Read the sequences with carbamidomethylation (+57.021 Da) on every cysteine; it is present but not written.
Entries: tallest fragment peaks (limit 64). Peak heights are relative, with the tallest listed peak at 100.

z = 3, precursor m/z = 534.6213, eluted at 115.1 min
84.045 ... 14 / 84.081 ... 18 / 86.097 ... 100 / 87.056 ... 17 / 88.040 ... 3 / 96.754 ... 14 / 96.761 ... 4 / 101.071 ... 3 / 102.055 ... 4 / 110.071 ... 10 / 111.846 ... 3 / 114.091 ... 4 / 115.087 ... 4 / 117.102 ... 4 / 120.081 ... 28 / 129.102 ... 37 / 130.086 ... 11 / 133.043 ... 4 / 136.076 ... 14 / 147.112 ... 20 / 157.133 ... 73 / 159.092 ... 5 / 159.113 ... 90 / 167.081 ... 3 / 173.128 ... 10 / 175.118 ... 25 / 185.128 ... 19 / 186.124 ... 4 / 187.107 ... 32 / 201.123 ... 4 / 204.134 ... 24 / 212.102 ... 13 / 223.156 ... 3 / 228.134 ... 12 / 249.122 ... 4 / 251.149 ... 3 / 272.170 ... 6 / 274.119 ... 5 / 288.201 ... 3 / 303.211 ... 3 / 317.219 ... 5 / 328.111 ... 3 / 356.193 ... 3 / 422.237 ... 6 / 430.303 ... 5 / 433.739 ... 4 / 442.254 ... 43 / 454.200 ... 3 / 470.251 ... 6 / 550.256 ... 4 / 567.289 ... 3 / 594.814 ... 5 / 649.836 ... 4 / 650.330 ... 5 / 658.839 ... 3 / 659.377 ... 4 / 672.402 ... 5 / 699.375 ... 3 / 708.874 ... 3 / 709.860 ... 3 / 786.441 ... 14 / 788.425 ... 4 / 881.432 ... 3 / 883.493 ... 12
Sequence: SVVQDTALEQEVKR (0.99)
Modified residues: none; Molecular formula: C67H116N20O25; Precursor mass error: +0.0 ppm; Intensity explained: 48%; Backbone bonds with an ion: 7 of 13; Source protein: 5'-nucleotidase (TRIADDRAFT_32243, B3SAL2); Order not shown by the fragments: S1-V2, D5-L8, Q10-V12
Matched peaks:
84.045 ... 14 immonium E-H2O / 84.081 ... 18 immonium K-NH3 / 86.097 ... 100 immonium L/I / 87.056 ... 17 unknown / 88.040 ... 3 immonium D / 96.754 ... 14 unknown / 96.761 ... 4 unknown / 101.071 ... 3 immonium Q / 102.055 ... 4 immonium E / 110.071 ... 10 unknown / 111.846 ... 3 unknown / 114.091 ... 4 unknown / 115.087 ... 4 unknown / 117.102 ... 4 unknown / 120.081 ... 28 unknown / 129.102 ... 37 unknown / 130.086 ... 11 unknown / 133.043 ... 4 unknown / 136.076 ... 14 unknown / 147.112 ... 20 unknown / 157.133 ... 73 unknown / 159.092 ... 5 unknown / 159.113 ... 90 a2 / 167.081 ... 3 unknown / 173.128 ... 10 unknown / 175.118 ... 25 y1 / 185.128 ... 19 unknown / 186.124 ... 4 unknown / 187.107 ... 32 b2 / 201.123 ... 4 unknown / 204.134 ... 24 unknown / 212.102 ... 13 unknown / 223.156 ... 3 unknown / 228.134 ... 12 internal-VQ / 249.122 ... 4 unknown / 251.149 ... 3 unknown / 272.170 ... 6 unknown / 274.119 ... 5 unknown / 288.201 ... 3 unknown / 303.211 ... 3 y2 / 317.219 ... 5 unknown / 328.111 ... 3 unknown / 356.193 ... 3 unknown / 422.237 ... 6 unknown / 430.303 ... 5 unknown / 433.739 ... 4 unknown / 442.254 ... 43 y7-H2O++ / 454.200 ... 3 unknown / 470.251 ... 6 unknown / 550.256 ... 4 unknown / 567.289 ... 3 unknown / 594.814 ... 5 y10++ / 649.836 ... 4 y11-H2O++ / 650.330 ... 5 y11-NH3++ / 658.839 ... 3 y11++ / 659.377 ... 4 y5 / 672.402 ... 5 unknown / 699.375 ... 3 y12-H2O++ / 708.874 ... 3 unknown / 709.860 ... 3 unknown / 786.441 ... 14 unknown / 788.425 ... 4 y6 / 881.432 ... 3 unknown / 883.493 ... 12 y7-H2O
Looks chimeric with: AIPNNQLLGK [z=2] - 147.112: y1, 185.128: b2, 204.134: y2, 317.219: y3, 430.303: y4, 672.402: y6, 786.441: y7

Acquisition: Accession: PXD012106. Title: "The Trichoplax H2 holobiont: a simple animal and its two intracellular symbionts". The specimen is from Trichoplax sp. H2. Digestion of the proteins employed trypsin. Mass spectrometer: Q Exactive. Fragmentation method: HCD.